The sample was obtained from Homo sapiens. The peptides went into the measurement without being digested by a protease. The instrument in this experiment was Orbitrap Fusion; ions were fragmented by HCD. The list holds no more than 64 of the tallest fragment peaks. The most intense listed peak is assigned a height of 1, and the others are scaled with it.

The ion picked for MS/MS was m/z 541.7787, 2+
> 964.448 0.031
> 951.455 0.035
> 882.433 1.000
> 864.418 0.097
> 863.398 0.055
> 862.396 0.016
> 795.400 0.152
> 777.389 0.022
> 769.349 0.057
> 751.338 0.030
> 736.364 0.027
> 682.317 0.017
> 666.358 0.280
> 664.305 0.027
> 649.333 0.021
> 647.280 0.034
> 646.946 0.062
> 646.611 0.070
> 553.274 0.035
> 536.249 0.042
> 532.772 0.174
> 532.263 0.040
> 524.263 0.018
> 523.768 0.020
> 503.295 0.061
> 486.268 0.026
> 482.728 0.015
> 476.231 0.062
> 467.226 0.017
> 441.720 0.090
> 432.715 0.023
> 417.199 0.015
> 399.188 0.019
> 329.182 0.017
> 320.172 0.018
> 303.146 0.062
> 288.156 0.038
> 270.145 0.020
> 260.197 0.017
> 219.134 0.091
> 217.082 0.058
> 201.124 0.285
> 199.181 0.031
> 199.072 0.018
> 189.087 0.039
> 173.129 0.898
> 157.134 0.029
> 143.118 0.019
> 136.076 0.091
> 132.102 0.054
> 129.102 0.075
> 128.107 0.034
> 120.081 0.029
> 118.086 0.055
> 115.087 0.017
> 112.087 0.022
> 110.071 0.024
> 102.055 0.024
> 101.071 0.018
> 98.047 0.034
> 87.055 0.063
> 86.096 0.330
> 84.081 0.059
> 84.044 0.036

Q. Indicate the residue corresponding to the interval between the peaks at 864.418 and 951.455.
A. Spacing 87.037 -> serine (S), residue mass 87.032.

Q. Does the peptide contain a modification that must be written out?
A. No reportable modification.

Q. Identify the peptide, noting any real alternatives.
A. SLSEYRQSL (99%)

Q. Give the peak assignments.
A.
882.433,y7
173.129,a2
86.096,Imm-L/I
201.124,b2
666.358,y5
532.772,precursor-18^2
795.400,y6
864.418,b7
136.076,Imm-Y
219.134,y2
441.720,y7^2
476.231,b8^2
503.295,y4
217.082,internal-SE
132.102,y1
536.249,internal-SEYR
189.087,internal-SE-28
288.156,b3
84.044,Imm-E-18
951.455,b8
736.364,b6
486.268,y4-17
102.055,Imm-E
432.715,b7^2
112.087,Imm-R-17
777.389,y6-18
649.333,y5-17
270.145,b3-18
399.188,b4-18
320.172,internal-YR
199.072,internal-SE-18
101.071,Imm-Q
467.226,b8-18^2
329.182,y3-18
417.199,b4

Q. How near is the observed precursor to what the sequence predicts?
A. +2.3 ppm, based on a calculated m/z of 541.7775.

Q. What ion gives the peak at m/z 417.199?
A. m/z 417.199 is labelled b4, which refers to the first 4 residues (SLSE), charge 1+.

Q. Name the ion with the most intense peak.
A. The ion y7 gives the peak at m/z 882.433; it corresponds to the last 7 residues (SEYRQSL), charge 1+.

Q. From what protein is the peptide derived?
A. Nucleolar protein 56 (NOP56, O00567), residues 273 to 281.